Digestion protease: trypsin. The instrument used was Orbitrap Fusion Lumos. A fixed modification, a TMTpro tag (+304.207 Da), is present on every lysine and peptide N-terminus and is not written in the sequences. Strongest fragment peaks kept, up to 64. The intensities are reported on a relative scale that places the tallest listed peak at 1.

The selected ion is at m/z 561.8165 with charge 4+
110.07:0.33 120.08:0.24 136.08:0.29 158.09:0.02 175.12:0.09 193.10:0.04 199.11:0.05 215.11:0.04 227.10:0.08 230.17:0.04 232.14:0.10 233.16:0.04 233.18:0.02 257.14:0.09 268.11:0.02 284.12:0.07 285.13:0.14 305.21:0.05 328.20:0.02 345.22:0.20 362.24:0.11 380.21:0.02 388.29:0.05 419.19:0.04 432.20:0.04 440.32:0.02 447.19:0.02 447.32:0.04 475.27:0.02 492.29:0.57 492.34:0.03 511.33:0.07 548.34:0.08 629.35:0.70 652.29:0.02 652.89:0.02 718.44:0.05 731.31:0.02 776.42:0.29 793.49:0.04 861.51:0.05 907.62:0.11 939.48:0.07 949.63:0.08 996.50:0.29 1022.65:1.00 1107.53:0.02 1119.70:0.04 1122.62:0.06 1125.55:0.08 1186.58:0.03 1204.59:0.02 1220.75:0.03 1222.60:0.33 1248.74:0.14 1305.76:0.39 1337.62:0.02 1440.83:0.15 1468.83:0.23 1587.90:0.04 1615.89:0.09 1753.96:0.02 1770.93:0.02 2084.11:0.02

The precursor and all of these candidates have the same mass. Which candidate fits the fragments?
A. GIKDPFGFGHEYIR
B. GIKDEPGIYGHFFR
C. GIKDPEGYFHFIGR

Answer: C, GIKDPEGYFHFIGR. Matching the b and y ions to the spectrum gives 8 for A, 10 for B and 19 for C.

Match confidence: 99%
Peak assignments: 175.12 is y1 | 232.14 is y2 | 345.22 is y3 | 492.29 is y4 | 629.35 is y5 | 776.42 is y6 | 939.48 is y7 | 996.50 is y8 | 1125.55 is y9 | 1222.60 is y10 | 1337.62 is y11 | 362.24 is b1 | 907.62 is b3 | 1022.65 is b4 | 1119.70 is b5 | 1248.74 is b6 | 1305.76 is b7 | 1468.83 is b8 | 1615.89 is b9 | 158.09 is y1-NH3 | 215.11 is y2-NH3 | 328.20 is y3-NH3 | 475.27 is y4-NH3 | 1107.53 is y9-H2O | 1204.59 is y10-H2O | 447.32 is a2 | 1220.75 is a6 | 1440.83 is a8 | 1587.90 is a9 | 1122.62 is precursor^2 | 199.11 is internal-PE-CO | 227.10 is internal-PE | 257.14 is internal-FH-CO | 284.12 is internal-PEG | 285.13 is internal-FH | 432.20 is internal-FHF | 447.19 is internal-PEGY | 548.34 is internal-KD | 731.31 is internal-PEGYFH | 110.07 is immonium H | 120.08 is immonium F | 136.08 is immonium Y | 305.21 is tag ion